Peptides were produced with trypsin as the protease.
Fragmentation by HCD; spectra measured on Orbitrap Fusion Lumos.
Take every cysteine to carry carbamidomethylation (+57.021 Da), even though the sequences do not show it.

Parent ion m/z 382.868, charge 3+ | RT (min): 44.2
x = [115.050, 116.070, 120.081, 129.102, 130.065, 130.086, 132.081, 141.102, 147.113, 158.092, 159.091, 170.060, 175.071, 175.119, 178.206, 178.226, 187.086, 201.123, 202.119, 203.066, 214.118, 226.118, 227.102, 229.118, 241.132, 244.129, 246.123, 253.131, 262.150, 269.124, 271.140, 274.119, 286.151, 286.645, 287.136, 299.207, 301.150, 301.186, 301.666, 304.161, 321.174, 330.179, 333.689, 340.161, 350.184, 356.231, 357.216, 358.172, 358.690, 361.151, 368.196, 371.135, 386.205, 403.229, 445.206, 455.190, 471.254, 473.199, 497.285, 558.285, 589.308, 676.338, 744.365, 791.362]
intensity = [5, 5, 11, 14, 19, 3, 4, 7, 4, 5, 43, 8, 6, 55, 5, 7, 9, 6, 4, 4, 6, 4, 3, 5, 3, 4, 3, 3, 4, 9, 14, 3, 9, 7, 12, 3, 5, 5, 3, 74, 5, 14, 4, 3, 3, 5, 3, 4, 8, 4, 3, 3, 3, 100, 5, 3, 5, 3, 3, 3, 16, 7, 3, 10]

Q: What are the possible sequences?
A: KDINSWVER
How sure: 99%

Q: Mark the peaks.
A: y3 = 403.229, y2 = 304.161, y1 = 175.119, imm(W) = 159.091, y4 = 589.308, y2-NH3 = 287.136, y2-H2O = 286.151, y4-NH3^2+ = 286.645, y5 = 676.338, internal DI-CO = 201.123, b4 = 471.254, internal DI = 229.118, y1-NH3 = 158.092, b2 = 244.129, y3^2+ = 202.119, b2-H2O = 226.118, b6 = 744.365, y3-NH3 = 386.205, b3 = 357.216, internal SW-CO = 246.123, b5 = 558.285, b2-NH3 = 227.102, internal SW = 274.119

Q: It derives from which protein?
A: Serpin B10 (SERPINB10, P48595), residues 152 to 160.